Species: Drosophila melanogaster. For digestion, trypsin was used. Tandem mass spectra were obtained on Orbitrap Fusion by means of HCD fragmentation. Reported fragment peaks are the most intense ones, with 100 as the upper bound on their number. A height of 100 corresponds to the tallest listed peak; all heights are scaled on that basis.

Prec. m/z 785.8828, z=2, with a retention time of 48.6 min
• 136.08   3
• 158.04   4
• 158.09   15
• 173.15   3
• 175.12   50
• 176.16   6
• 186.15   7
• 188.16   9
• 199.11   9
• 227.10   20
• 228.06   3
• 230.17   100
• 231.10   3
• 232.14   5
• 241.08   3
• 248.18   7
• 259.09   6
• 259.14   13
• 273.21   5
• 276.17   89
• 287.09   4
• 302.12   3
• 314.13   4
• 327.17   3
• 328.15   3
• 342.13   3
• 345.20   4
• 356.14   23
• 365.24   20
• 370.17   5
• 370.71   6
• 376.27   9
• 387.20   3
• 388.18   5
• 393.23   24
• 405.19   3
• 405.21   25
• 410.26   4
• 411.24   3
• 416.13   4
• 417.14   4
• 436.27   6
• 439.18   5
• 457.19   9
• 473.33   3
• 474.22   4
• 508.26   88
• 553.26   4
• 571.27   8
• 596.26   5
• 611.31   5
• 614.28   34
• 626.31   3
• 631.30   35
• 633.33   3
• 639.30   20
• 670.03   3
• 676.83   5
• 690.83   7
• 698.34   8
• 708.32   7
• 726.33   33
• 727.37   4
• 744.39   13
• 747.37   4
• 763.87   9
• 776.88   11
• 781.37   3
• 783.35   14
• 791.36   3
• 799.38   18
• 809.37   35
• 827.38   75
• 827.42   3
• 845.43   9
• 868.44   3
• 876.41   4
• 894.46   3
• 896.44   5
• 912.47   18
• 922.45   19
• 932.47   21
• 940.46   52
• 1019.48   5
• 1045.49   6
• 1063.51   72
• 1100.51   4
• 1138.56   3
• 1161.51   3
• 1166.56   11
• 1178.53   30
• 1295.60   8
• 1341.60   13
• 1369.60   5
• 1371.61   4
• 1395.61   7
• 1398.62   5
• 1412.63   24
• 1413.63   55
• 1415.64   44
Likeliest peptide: [TMT6plex]-YDMSTLPEETR - 0.99
PTMs: a TMT 6/10/11-plex tag on the N-terminus; Chemical formula: C64[13C]4H108N15[15N]O24S; Calculated monoisotopic mass: 1569.7548 Da; Error: -2.4 ppm; Matched intensity: 74%; Bonds covered: 9 of 10; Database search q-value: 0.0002; Source protein: LD44506p (Tbc1d22, Q95RC5); Location: 373-383; Neutral mass: 1569.751 Da; Order not shown by the fragments: P7-E8
Marked peaks:
imm. Y: 136.08
y1-17: 158.09
y1: 175.12
internal-PE-28: 199.11
internal-PE: 227.10
intact tag: 230.17
internal-ET: 231.10
internal-EE-18: 241.08
internal-EE: 259.09
y2-17: 259.14
y2: 276.17
internal-PEE: 356.14
a1: 365.24
y3-18: 387.20
y3-17: 388.18
b1: 393.23
y3: 405.21
internal-PEET: 457.19
b2: 508.26
a3: 611.31
y5-17: 614.28
y5: 631.30
b3: 639.30
a4: 698.34
b4-18: 708.32
b4: 726.33
y6-17: 727.37
y6: 744.39
precursor-18(2+): 776.88
a5: 799.38
b5-18: 809.37
b5: 827.38
y7-18: 827.42
y7: 845.43
a6: 912.47
b6-18: 922.45
y8: 932.47
b6: 940.46
y9-18: 1045.49
y9: 1063.51
a8: 1138.56
y10-17: 1161.51
b8: 1166.56
y10: 1178.53
b9: 1295.60